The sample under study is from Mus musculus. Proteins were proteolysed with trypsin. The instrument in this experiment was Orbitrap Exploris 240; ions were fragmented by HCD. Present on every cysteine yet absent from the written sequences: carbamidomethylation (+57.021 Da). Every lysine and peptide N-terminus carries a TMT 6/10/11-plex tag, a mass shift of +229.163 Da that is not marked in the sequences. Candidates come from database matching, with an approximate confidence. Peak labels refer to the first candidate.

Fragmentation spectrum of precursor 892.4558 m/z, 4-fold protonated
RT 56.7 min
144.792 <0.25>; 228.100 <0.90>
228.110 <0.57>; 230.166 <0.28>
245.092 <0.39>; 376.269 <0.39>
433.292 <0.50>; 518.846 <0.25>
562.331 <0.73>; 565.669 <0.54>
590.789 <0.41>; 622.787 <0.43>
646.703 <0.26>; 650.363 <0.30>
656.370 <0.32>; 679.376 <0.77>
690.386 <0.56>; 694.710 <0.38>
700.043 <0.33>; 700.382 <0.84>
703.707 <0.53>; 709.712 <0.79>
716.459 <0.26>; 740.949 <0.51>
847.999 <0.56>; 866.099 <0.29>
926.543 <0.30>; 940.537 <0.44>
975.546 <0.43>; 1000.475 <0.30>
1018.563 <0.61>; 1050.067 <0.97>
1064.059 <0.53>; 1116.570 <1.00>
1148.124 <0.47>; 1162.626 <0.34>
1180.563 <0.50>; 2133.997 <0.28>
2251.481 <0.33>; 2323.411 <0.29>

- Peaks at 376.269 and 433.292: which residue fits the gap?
  The interval measures 57.023 and matches glycine (G), residue mass 57.021.

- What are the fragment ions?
  y1 +K	376.27
y2 +G	433.29
y3 +E	562.33
y4 +Q	690.39
y6 +M[+15.9949]Y	1000.48
y8^2 +PM[+15.9949]	622.79
b2 +KE	716.46
b6^2	740.95
b8^2 +VD	848.00
b8^3	565.67
b10^2 +GQ	940.54
b11^3 +S	656.37
b12^2 +C	1064.06
b12^3	709.71
y8-CH4SO	1180.56
y8-CH4SO^2	590.79
b11-NH3^2	975.55
intact tag	230.17

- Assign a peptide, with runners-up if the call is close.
  1. KEPFYKVDGQSCPVPM[+15.9949]M[+15.9949]YQEGK: 0.99